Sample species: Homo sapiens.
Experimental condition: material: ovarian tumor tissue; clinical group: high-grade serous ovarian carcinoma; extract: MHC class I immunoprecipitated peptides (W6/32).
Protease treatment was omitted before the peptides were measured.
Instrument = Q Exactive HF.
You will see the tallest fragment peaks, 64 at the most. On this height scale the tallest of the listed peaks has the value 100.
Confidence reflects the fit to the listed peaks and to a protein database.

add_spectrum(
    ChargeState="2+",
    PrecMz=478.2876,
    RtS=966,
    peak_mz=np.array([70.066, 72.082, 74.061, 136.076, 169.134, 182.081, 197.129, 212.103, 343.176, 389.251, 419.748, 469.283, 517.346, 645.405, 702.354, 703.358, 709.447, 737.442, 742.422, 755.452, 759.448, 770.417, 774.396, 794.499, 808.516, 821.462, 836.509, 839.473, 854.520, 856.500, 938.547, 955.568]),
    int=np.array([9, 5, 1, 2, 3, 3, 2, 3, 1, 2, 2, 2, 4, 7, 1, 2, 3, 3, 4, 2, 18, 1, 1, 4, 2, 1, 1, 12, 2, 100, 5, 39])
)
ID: VPNQKRLT
Certainty: high
Formula: C41H74N14O12; Theoretical neutral mass: 954.5611 Da; Mass error: -0.4 ppm; Bonds covered: 6 of 7; Stretches of unproven order: R6-L7
Assigned peaks: 70.066: immonium P, 72.082: immonium V, 74.061: immonium T, 169.134: a2, 197.129: b2, 212.103: int PN, 389.251: y3, 419.748: y7-H2O++, 469.283: parent-H2O++, 517.346: y4, 645.405: y5, 737.442: int PNQKRL, 742.422: y6-NH3, 759.448: y6, 808.516: a7, 836.509: b7, 839.473: y7-NH3, 856.500: y7, 955.568: parent